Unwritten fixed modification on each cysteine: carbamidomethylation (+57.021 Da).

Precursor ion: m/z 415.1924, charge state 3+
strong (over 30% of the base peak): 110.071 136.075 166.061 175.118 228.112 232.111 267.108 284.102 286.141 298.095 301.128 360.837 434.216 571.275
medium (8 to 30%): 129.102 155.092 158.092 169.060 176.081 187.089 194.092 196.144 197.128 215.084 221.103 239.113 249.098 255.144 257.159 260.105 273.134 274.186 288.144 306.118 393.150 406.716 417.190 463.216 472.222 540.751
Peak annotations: 175.118 [y1 +R]; 274.186 [y2 +V]; 434.216 [y3 +C]; 571.275 [y4 +H]; 286.141 [y4++]; 472.222 [y8++]; 540.751 [y9++ +H]; 360.837 [y9+++]; 301.128 [b2 +YH]; 158.092 [y1-NH3]; 257.159 [y2-NH3]; 417.190 [y3-NH3]; 463.216 [y8-H2O++]; 273.134 [a2]; 232.111 [internal CV-CO]; 239.113 [internal HE-CO]; 249.098 [internal HE-H2O]; 260.105 [internal CV]; 267.108 [internal HE]; 298.095 [internal HC]; 110.071 [imm(H)]; 136.075 [imm(Y)]
Ranking:
#1 YHEGSVHCVR (confident, 99%)
Chemical formula: C52H78N18O16S
Calculated mass: 1242.5564 Da
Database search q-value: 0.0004
Precursor neutral mass: 1242.555 Da
Order taken from the database: E3-V6

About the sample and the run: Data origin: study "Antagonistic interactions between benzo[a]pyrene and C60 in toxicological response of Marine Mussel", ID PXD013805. This one is from Mytilus galloprovincialis. Digestive gland homogenised in RIPA buffer; 100 µg protein digested by FASP with trypsin, STAGE-tip cleanup; nano RSLC separation, positive ESI on Orbitrap Velos Pro, data-dependent top-10 CID, label-free. Experimental condition: material: digestive gland. Digest: trypsin. Measurements were performed with LTQ Orbitrap Velos as the instrument.